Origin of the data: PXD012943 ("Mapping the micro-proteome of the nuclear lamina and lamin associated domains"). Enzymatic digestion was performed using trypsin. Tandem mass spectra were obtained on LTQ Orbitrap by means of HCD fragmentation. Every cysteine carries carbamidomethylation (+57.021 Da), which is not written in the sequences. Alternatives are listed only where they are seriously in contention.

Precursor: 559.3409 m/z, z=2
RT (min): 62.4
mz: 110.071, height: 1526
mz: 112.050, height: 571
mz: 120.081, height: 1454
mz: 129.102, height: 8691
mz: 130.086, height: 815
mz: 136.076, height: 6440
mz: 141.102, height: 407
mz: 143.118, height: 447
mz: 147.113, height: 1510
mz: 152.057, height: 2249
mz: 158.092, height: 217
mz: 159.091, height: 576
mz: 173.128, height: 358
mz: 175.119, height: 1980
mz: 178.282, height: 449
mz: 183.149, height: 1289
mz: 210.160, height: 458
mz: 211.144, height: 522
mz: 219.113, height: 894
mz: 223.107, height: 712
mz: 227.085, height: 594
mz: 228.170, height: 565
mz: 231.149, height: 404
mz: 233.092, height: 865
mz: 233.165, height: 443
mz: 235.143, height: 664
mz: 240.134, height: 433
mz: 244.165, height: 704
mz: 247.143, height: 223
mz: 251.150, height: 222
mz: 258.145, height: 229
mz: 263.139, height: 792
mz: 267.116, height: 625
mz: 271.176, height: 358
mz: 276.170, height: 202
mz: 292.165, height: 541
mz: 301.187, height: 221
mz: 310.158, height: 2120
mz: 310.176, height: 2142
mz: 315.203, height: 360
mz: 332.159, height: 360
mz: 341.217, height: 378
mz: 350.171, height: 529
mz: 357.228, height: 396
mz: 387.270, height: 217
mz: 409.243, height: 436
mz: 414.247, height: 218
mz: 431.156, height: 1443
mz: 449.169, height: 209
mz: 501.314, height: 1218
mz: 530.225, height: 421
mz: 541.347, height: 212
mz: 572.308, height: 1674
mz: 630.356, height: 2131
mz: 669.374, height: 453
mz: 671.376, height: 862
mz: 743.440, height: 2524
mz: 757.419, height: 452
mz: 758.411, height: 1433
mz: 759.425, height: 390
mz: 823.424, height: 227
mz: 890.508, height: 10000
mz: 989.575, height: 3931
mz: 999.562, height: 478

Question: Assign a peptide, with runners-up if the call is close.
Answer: KVAVTMLTVR
ID confidence: confident, 98%
Could also be: -

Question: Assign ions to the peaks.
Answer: {"158.092": "y1-NH3", "175.119": "y1", "210.160": "b2-H2O", "211.144": "b2-NH3", "228.170": "b2", "310.176": "y5^2+", "332.159": "int VTM", "357.228": "y3-H2O", "414.247": "b8-NH3^2+", "630.356": "b6", "743.440": "b7", "890.508": "y8", "989.575": "y9"}